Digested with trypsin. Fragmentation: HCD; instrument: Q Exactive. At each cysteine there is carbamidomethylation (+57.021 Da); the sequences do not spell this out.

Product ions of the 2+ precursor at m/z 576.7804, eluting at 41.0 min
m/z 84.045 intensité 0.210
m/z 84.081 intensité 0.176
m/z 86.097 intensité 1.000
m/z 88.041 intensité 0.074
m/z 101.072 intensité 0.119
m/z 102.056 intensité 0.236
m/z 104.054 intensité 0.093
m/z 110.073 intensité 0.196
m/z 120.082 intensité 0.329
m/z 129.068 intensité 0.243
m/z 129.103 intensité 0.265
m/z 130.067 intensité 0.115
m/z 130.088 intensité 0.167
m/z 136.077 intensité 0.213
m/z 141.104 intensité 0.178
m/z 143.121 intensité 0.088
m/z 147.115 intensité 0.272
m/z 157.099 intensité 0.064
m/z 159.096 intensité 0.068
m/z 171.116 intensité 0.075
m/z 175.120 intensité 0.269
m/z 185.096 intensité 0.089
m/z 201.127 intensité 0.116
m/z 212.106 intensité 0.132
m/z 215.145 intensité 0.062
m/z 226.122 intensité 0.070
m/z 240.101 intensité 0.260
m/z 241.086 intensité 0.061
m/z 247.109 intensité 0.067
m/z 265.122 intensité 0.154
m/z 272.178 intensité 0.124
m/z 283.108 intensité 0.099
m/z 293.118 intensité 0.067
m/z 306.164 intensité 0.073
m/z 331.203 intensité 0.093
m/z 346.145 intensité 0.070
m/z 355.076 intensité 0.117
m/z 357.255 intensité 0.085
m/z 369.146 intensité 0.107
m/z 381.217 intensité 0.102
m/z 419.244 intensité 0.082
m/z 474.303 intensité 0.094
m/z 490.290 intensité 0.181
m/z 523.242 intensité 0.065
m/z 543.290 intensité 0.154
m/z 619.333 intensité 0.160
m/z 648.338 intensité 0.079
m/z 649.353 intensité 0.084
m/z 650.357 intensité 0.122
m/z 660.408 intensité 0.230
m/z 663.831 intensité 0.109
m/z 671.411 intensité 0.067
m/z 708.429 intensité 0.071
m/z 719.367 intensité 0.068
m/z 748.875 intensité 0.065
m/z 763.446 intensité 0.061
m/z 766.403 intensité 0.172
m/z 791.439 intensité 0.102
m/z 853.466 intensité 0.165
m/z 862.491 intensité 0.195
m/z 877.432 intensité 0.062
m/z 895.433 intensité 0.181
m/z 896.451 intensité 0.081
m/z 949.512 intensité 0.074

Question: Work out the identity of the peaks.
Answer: 175.12 y1 +R, 306.16 y2 +M, 419.24 y3 +L, 490.29 y4 +A, 619.33 y5 +E, 766.40 y6 +F, 895.43 y7 +E, 877.43 y7-H2O, 240.10 b2-H2O, 241.09 b2-NH3, 369.15 b3-H2O, 102.06 a1, 84.05 imm E-H2O, 86.10 imm L/I, 101.07 imm Q, 104.05 imm M, 120.08 imm F

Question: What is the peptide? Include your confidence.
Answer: EQEFEALMR
Est. probability: 0.99

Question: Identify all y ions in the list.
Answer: y1, y2, y3, y4, y5, y6 and y7.

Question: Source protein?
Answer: Alpha-adducin (ADD1, P35611), residues 374 to 382.

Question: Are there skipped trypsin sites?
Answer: None present.

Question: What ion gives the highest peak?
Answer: The m/z 86.097 peak is imm L/I, meaning the immonium ion of leucine or isoleucine.